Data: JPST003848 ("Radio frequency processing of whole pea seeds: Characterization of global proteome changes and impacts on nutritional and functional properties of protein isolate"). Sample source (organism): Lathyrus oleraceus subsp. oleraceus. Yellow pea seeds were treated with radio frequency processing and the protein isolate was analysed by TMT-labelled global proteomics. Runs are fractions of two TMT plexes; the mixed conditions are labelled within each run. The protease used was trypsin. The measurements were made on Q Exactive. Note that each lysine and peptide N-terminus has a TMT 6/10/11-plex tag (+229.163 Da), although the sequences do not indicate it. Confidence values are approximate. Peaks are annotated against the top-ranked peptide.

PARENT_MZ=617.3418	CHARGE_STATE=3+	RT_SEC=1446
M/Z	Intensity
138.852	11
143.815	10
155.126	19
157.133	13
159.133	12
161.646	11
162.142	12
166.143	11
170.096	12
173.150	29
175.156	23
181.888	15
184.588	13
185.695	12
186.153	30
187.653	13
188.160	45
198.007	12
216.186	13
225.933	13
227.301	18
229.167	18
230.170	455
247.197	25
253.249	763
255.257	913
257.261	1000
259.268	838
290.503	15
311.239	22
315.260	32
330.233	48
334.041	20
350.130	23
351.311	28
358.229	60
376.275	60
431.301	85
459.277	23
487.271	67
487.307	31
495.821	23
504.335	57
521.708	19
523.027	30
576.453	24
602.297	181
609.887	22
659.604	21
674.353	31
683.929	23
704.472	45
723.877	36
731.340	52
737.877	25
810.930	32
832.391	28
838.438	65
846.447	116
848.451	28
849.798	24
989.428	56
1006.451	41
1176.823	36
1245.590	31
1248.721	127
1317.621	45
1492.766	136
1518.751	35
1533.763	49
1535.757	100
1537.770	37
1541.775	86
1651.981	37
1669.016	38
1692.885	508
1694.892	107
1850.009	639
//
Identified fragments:
- y1, 376.275
- y2, 504.335
- y3++, 431.301
- y4++, 495.821
- y6, 1248.721
- b1, 358.229
- b2, 487.271
- b3, 602.297
- b4, 731.340
- b6, 989.428
- b8++, 737.877
- y2-NH3, 487.307
- a1, 330.233
- a2, 459.277
- p, 1850.009
- tag ion, 230.170
Proposed peptide: QEDEEEKQK (confidence 0.90)
Formula: C70[13C]12H135N16[15N]3O28 | Precursor mass error: -0.1 ppm | Share of listed intensity explained: 25% | Backbone bonds with an ion: 8 of 8 | Observed mass: 1849.004 Da | Order taken from the database: none